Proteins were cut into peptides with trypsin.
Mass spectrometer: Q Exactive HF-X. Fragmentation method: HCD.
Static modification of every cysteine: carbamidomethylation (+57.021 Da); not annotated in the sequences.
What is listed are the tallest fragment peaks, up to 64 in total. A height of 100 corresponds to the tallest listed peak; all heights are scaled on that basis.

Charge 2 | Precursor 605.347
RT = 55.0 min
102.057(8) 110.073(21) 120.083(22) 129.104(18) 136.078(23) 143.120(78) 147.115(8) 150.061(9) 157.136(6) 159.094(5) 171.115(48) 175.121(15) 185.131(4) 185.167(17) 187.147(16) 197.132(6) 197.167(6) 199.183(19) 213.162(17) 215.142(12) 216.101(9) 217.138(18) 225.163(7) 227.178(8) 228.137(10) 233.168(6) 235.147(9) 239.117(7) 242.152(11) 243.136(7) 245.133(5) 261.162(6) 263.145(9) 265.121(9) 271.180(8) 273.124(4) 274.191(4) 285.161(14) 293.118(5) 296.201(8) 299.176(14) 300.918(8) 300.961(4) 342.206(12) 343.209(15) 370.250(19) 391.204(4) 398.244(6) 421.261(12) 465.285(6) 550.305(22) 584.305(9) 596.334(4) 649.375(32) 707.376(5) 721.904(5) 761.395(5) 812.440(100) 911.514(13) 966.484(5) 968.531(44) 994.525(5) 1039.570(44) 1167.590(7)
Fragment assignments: 175.121 y1+; 274.191 y2+; 421.261 y3+; 550.305 y4+; 649.375 y5+; 812.440 y6+; 911.514 y7+; 968.531 y8+; 1039.570 y9+; 171.115 b2+; 242.152 b3+; 299.176 b4+; 398.244 b5+; 143.120 a2+; 271.180 a4+; 370.250 a5+; 596.334 precursor-H2O++; 157.136 int. IA-CO; 185.131 int. IA; 228.137 int. AGV; 235.147 int. VY-CO; 263.145 int. VY; 391.204 int. AGVY; 102.057 immonium E; 120.083 immonium F; 136.078 immonium Y
Top candidate: GIAGVYVEFVR [0.99]
Intensity explained: 62% | Backbone bonds with an ion: 9 of 10